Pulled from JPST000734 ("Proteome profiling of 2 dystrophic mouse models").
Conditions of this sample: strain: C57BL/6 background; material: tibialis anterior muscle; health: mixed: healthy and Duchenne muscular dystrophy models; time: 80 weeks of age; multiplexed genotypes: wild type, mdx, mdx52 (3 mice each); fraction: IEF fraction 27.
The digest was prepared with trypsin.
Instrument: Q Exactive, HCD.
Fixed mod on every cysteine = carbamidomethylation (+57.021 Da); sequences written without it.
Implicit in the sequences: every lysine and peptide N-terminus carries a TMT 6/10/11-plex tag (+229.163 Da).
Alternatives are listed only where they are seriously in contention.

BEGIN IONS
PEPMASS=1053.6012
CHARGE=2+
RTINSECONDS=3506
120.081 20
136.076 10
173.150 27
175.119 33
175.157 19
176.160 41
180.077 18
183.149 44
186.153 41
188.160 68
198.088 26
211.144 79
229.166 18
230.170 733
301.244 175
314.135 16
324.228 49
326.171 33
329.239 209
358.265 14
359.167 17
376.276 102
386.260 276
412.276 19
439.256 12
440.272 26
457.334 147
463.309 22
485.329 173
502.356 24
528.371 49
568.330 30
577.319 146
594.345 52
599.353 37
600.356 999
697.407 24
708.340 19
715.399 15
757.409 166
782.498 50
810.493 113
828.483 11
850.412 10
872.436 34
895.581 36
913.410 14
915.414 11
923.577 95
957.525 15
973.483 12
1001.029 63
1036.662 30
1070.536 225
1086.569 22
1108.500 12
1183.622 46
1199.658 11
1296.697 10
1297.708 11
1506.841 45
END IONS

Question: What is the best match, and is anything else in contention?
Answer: VGVDPLIIPTDYW[+31.9898]K 0.90

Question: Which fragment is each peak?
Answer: {"y1": 376.276, "y2": 594.345, "y3": 757.409, "y4": 872.436, "y5": 973.483, "y6": 1070.536, "y7": 1183.622, "y8": 1296.697, "y10": 1506.841, "b1": 329.239, "b2": 386.260, "b3": 485.329, "b4": 600.356, "b5": 697.407, "b6": 810.493, "b7": 923.577, "b8": 1036.662, "y2-NH3": 577.319, "a1": 301.244, "a2": 358.265, "a3": 457.334, "a6": 782.498, "a7": 895.581, "int. PL-CO": 183.149, "int. PL": 211.144, "int. PTD": 314.135, "int. PLI": 324.228, "int. DPL": 326.171, "int. DPLI": 439.256, "imm Y": 136.076, "cleaved tag": 230.170, "y8 isotope": 1297.708}

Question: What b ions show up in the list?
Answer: b1, b2, b3, b4, b5, b6, b7 and b8.